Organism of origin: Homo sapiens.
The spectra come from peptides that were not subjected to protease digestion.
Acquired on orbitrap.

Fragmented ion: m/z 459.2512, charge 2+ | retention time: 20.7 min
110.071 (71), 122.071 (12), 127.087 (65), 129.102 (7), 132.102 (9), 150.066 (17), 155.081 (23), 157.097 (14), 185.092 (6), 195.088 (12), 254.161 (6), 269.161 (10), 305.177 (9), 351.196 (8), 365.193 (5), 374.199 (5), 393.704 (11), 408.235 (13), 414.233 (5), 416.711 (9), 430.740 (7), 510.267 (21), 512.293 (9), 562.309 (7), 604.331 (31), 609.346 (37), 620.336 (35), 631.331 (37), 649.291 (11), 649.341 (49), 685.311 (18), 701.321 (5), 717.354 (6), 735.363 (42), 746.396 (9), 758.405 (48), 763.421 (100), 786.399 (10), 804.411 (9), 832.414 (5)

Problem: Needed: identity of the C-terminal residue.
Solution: Leucine or isoleucine (L/I)

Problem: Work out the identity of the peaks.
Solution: y1 at 132.102; y2 at 269.161; y5 at 510.267; y7 at 763.421; y8++ at 430.740; b2 at 155.081; b4 at 408.235; b6 at 562.309; b7 at 649.341; b8 at 786.399; b8++ at 393.704; y7-NH3 at 746.396; b7-H2O at 631.331; a2 at 127.087; a8 at 758.405; int PR at 254.161; H immonium at 110.071

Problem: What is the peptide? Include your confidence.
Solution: GPPRPGSHL
Conf.: 99%
Likely co-fragmented peptide: SPDSRASSL [z=2] - b2 at 185.092; y6 at 620.336; b7 at 701.321; y7 at 735.363; y8 at 832.414